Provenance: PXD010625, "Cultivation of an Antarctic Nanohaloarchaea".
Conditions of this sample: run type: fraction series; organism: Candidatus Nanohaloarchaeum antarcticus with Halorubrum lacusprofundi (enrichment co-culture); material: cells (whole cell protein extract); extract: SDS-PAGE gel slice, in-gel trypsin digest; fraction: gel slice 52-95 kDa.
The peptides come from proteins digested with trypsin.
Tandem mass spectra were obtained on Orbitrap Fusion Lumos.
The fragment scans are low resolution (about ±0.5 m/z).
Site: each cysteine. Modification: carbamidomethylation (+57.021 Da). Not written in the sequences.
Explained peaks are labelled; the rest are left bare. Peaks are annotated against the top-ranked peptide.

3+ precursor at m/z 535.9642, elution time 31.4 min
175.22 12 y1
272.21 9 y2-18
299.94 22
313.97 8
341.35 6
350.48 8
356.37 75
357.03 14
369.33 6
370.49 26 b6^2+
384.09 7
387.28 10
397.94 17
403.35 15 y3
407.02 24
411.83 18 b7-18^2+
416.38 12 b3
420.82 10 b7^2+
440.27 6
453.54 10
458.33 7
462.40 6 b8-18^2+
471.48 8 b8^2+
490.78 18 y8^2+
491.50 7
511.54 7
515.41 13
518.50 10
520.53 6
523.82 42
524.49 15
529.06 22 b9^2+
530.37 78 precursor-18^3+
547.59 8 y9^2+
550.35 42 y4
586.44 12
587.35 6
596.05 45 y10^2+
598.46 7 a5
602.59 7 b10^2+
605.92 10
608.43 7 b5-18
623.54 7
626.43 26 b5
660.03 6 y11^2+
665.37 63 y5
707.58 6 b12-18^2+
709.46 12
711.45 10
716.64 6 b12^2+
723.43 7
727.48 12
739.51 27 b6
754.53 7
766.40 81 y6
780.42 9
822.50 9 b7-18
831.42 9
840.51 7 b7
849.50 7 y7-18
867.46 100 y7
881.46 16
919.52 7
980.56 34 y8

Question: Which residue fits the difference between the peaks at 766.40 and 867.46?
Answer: They sit 101.06 apart, and that matches threonine (T) (residue mass 101.05).

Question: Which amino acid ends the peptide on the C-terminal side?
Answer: R = arginine.

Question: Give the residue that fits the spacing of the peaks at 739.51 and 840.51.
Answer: The spacing comes out at 101.00. That corresponds to threonine (T), residue mass 101.05.

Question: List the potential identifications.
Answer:
#1 MRKPLLTTDFLDR (prob. 99%)

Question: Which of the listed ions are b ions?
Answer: b3, b5, b6, b7, b8, b9, b10 and b12.

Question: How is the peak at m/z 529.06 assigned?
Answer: m/z 529.06 is due to b9^2+, that is, the first 9 residues (MRKPLLTTD), charge 2+.

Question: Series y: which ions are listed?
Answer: y1, y3, y4, y5, y6, y7, y8, y9, y10 and y11.